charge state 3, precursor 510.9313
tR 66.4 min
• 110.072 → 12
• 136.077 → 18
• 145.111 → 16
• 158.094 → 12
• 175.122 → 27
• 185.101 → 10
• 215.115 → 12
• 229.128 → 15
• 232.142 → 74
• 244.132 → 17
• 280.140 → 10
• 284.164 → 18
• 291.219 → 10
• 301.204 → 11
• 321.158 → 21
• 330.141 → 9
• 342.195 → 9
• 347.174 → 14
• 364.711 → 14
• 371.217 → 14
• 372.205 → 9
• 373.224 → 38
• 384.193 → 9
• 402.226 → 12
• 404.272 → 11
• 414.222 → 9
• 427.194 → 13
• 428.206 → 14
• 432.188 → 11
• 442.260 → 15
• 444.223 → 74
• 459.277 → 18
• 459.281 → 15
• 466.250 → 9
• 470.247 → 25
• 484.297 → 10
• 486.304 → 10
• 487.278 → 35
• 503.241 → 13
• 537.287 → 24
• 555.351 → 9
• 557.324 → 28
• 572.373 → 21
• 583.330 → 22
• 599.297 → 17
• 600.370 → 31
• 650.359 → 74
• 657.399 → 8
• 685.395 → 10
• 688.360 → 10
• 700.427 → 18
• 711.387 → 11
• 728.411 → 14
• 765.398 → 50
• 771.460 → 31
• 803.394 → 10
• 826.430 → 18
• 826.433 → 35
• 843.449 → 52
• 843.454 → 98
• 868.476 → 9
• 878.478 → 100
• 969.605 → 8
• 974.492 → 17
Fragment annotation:
m/z 175.122: y(1)
m/z 232.142: y(2)
m/z 347.174: y(3)
m/z 444.223: y(4)
m/z 688.360: y(6)
m/z 487.278: b(3)
m/z 600.370: b(4)
m/z 728.411: b(5)
m/z 364.711: b(5)^2
m/z 843.449: b(6)
m/z 974.492: b(7)
m/z 158.094: y(1)-17
m/z 215.115: y(2)-17
m/z 330.141: y(3)-17
m/z 427.194: y(4)-17
m/z 470.247: b(3)-17
m/z 583.330: b(4)-17
m/z 711.387: b(5)-17
m/z 826.430: b(6)-17
m/z 459.281: a(3)
m/z 700.427: a(5)
m/z 145.111: whole tag
Match: [iTRAQ4plex]-RGELQDMIPDGR
Confidence in the match: 99%
Mods: an iTRAQ 4-plex tag on the N-terminus
Formula: C60[13C]3H107N20[15N]O21S
Monoisotopic mass: 1529.7742 Da
Backbone bonds with an ion: 9 of 11
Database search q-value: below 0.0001

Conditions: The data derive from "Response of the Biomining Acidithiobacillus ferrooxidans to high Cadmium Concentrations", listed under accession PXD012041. Organism: Acidithiobacillus ferrooxidans ATCC 53993. Experimental condition: strain: ATCC 53993; material: cells; itraq mix: control (114), adapted to 100 mM CdSO4 (115), 60 min shock in 75 mM CdSO4 (116). The peptides result from digestion with trypsin. The data come from TripleTOF 5600.